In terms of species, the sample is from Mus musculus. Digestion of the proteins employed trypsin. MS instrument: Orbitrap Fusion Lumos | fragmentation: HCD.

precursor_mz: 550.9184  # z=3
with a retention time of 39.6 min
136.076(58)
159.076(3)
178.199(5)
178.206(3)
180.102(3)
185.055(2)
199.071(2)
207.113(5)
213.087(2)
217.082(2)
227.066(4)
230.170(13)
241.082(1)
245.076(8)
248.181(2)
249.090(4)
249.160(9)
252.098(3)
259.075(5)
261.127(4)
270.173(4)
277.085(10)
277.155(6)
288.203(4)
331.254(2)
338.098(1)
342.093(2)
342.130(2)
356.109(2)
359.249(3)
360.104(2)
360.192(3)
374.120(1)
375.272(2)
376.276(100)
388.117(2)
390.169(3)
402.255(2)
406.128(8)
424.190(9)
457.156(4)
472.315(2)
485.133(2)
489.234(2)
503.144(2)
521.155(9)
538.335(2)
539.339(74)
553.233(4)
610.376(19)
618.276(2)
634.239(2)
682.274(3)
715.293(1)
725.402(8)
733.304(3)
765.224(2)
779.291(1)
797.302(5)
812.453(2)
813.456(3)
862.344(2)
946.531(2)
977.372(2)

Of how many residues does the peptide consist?
11 residues in total.

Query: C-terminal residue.
K, that is, lysine.

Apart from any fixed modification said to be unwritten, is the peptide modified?
Yes, the peptide carries oxidation on M3 and a TMT 6/10/11-plex tag on K11.

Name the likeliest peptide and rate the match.
YLM(+15.99)EEDEDAYK(+229.16)
Probability: 99%

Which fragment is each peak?
136.076 -> Y immonium, 217.082 -> internal ED-CO, 227.066 -> internal ED-H2O, 230.170 -> cleaved tag, 245.076 -> internal ED, 249.090 -> internal M(+15.99)E-CO, 249.160 -> a2, 259.075 -> internal M(+15.99)E-H2O, 261.127 -> internal LM(+15.99), 270.173 -> y2++, 277.085 -> internal M(+15.99)E, 277.155 -> b2, 342.093 -> internal DED-H2O, 356.109 -> internal EED-H2O, 359.249 -> y1-NH3, 360.104 -> internal DED, 360.192 -> b3-CH4SO, 374.120 -> internal EED, 376.276 -> y1, 388.117 -> internal M(+15.99)EE-H2O, 390.169 -> internal LM(+15.99)E, 406.128 -> internal M(+15.99)EE, 424.190 -> b3, 489.234 -> b4-CH4SO, 521.155 -> internal M(+15.99)EED, 539.339 -> y2, 553.233 -> b4, 610.376 -> y3, 618.276 -> b5-CH4SO, 682.274 -> b5, 725.402 -> y4, 733.304 -> b6-CH4SO, 779.291 -> b6-H2O, 797.302 -> b6, 862.344 -> b7-CH4SO, 977.372 -> b8-CH4SO

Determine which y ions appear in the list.
y1, y2, y3 and y4.

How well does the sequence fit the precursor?
The calculated m/z is 550.9184, so the error is 0.0 ppm.

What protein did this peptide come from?
Large ribosomal subunit protein uL18 (Rpl5, P47962), residues 210 to 220.

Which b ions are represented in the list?
b2, b3, b4, b5 and b6.